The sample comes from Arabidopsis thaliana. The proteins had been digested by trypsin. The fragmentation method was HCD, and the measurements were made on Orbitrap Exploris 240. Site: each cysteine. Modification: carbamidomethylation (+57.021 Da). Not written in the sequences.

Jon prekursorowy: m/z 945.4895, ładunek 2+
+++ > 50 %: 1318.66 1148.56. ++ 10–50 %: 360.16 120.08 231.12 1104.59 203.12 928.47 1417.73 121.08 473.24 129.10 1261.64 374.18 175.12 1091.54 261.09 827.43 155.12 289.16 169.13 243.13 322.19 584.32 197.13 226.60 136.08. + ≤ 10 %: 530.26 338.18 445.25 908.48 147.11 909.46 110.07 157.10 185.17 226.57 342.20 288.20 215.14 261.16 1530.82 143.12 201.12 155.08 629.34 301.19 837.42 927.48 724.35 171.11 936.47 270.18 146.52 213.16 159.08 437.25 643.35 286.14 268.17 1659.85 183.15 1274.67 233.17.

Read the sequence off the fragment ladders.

The uncharged mass of the precursor at m/z 945.4895 (2+) is 1888.964 Da.

Take water plus a proton (19.018) as the start and read the y series from the C-terminus:
y1 175.12: +156.10 = R
y2 338.18: +163.06 = Y
y3 437.25: +99.07 = V
y4 584.32: +147.07 = F
y6 827.43: +243.11 = possibly D + K, or G + W (order not shown)
y7 928.47: +101.04 = T
y8 1091.54: +163.07 = Y
y9 1148.56: +57.02 = G
y10 1261.64: +113.08 = L/I
y11 1318.66: +57.02 = G
y12 1417.73: +99.07 = V
y13 1530.82: +113.09 = L/I
y14 1659.85: +129.03 = E
End of the y ladder to MH+: 230.12 = possibly M + V (order not shown)

b series, read from the N-terminus, beginning at a proton (1.007):
b2 231.12: +230.11 = possibly M + V (order not shown)
b3 360.16: +129.04 = E
b4 473.24: +113.08 = L/I

Sequence with mass gaps: (230.11 Da)ELVGLGYT(243.11 Da)FVYR. Read L as L or I.

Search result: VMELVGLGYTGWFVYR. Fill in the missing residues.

The gap of 230.11 is VM, calculated 230.109.
The gap of 243.11 is GW, calculated 243.101.
The peptide's calculated mass is 1888.955 Da.

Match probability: 99%
Annotation: [(120.08, "imm F"), (129.10, "internal-VG-CO"), (136.08, "imm Y"), (143.12, "internal-GL-CO"), (157.10, "internal-VG"), (159.08, "internal-TG"), (171.11, "internal-GL"), (175.12, "y1"), (185.17, "internal-LV-CO"), (203.12, "a2"), (213.16, "internal-LV"), (215.14, "internal-EL-CO"), (231.12, "b2"), (243.13, "internal-EL"), (261.09, "internal-ME"), (270.18, "internal-LVG"), (338.18, "y2"), (342.20, "internal-ELV"), (360.16, "b3"), (374.18, "internal-MEL"), (437.25, "y3"), (445.25, "a4"), (473.24, "b4"), (584.32, "y4"), (827.43, "y6"), (928.47, "y7"), (1091.54, "y8"), (1148.56, "y9"), (1261.64, "y10"), (1318.66, "y11"), (1417.73, "y12"), (1530.82, "y13"), (1659.85, "y14")]